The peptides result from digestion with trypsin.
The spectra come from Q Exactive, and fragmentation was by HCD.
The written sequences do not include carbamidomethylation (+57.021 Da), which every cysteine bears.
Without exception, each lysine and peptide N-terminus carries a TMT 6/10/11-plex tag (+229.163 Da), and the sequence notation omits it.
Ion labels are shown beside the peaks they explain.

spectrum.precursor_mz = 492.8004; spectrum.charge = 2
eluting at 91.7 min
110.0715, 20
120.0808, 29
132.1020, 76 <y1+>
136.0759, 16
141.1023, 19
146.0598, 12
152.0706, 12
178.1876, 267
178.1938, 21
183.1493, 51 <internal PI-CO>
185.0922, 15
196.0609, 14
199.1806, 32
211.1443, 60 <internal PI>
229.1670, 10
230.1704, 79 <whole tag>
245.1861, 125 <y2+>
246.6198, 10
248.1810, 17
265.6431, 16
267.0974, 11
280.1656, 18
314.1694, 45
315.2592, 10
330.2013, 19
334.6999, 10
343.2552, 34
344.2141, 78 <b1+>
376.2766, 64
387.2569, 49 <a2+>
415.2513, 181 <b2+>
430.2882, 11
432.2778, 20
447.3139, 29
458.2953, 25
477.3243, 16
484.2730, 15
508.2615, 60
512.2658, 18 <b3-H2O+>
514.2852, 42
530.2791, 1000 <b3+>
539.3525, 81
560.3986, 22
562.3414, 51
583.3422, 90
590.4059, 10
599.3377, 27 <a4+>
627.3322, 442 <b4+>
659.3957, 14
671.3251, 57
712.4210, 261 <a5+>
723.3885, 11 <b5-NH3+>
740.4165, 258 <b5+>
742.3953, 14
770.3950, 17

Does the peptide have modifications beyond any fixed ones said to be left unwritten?
No, none.

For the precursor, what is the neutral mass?
The expression (m/z − 1.00728) × 2 evaluates to 983.586 Da.

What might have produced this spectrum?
{"NADPILI": 0.99}